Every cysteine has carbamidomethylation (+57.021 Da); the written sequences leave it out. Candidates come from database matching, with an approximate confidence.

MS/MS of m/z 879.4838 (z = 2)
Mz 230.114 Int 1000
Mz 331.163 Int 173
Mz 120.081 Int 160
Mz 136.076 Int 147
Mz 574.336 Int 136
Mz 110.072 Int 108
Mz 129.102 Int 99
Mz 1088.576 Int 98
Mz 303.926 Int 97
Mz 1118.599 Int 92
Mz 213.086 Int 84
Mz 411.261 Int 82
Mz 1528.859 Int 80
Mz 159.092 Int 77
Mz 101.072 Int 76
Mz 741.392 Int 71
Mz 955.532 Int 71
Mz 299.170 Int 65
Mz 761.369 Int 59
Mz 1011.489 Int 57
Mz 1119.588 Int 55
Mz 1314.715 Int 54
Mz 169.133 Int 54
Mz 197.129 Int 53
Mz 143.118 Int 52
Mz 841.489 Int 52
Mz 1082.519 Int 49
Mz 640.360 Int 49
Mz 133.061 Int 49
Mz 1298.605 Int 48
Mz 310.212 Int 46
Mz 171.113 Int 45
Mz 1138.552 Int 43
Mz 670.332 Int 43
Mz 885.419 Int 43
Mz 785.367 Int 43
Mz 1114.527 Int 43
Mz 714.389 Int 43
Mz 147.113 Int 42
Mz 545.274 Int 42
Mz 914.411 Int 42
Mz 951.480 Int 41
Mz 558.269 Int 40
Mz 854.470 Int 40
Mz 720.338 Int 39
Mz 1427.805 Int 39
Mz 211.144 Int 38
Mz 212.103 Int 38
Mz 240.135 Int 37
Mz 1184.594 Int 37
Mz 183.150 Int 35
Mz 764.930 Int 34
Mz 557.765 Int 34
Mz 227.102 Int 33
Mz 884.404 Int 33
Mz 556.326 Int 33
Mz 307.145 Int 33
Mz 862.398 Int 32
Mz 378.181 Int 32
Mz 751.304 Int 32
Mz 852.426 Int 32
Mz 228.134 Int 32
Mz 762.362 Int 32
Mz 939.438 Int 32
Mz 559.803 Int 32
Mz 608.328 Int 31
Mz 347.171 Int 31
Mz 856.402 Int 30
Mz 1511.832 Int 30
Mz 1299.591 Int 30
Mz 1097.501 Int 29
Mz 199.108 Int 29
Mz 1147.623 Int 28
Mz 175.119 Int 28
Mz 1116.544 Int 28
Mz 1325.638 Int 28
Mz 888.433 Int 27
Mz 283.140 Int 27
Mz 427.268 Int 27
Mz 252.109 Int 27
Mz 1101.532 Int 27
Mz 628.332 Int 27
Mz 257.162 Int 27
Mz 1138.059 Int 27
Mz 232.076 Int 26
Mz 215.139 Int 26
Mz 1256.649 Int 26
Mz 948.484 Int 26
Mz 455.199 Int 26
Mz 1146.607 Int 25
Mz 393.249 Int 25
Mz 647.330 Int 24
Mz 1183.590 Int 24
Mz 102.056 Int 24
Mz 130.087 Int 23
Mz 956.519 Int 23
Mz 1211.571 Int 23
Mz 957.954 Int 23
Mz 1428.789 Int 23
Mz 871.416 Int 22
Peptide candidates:
  GIQKFPGINYPVLTPN (prob. 0.99)
Molecular formula: C83H128N20O22 | Matched intensity: 54% | Organism: Mus musculus | Neutral mass: 1756.953 Da | Cleavage: one end was not made by the enzyme
Fragment annotation: y(2) at 230.114 | y(3) at 331.163 | F immonium at 120.081 | Y immonium at 136.076 | b(5) at 574.336 | b(10) at 1118.599 | y(2)-NH3 at 213.086 | internal-PVLT at 411.261 | b(14) at 1528.859 | Q immonium at 101.072 | b(9) at 955.532 | b(3) at 299.170 | b(12) at 1314.715 | internal-PV-CO at 169.133 | internal-PV at 197.129 | a(2) at 143.118 | b(8) at 841.489 | y(6) at 640.360 | y(1) at 133.061 | internal-PVL at 310.212 | b(2) at 171.113 | internal-PGINY at 545.274 | b(13) at 1427.805 | y(2)-H2O at 212.103 | b(14) 2+ at 764.930 | b(5)-H2O at 556.326 | internal-IN at 228.134 | b(10) 2+ at 559.803 | b(11) 2+ at 608.328 | b(14)-NH3 at 1511.832 | internal-TP at 199.108 | b(4) at 427.268 | internal-QK at 257.162 | internal-LT at 215.139

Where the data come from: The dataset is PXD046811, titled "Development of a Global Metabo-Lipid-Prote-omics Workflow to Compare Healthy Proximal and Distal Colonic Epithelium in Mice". organism=Mus musculus. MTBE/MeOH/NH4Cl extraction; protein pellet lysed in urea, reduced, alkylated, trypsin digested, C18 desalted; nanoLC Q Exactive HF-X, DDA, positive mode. Protease for the digest: trypsin. The measurements used Q Exactive HF-X as the mass spectrometer and HCD for fragmentation.